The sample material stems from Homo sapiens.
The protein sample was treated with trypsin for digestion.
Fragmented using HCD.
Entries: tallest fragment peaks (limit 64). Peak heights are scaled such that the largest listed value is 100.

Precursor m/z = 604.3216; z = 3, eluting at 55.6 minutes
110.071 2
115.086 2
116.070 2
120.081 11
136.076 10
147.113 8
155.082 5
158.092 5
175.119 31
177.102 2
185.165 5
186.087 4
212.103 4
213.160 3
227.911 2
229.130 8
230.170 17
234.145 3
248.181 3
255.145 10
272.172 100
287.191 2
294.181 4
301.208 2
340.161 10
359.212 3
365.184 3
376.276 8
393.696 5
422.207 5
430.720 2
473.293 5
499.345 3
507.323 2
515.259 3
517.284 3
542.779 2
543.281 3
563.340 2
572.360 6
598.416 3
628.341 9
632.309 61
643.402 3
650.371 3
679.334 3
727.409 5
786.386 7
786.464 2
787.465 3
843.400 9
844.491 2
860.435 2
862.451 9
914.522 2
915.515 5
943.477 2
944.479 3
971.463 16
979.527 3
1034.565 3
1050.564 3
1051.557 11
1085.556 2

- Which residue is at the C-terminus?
  R (arginine).

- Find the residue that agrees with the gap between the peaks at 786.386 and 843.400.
  Measured gap 57.014 versus residue mass 57.021: a match to glycine (G).

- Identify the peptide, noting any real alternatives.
  1. [TMT6plex]-ETGDPGGQLVLAGDPR: very high

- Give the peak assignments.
  155.082	internal PG
158.092	y1-NH3
175.119	y1
185.165	internal LV-CO
186.087	internal GQ
212.103	internal PGG
213.160	internal LV
230.170	intact tag
255.145	y2-NH3
272.172	y2
340.161	internal PGGQ
359.212	b1
515.259	y5
517.284	b3
628.341	y6
632.309	b4
727.409	y7
786.386	b6
843.400	b7
971.463	b8

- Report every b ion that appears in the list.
  b1, b3, b4, b6, b7 and b8.

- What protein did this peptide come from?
  Helicase MOV-10 (MOV10, Q9HCE1), residues 667 to 682.

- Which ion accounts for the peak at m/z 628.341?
  m/z 628.341 is identified as y6, representing the last 6 residues (LAGDPR), charge 1+.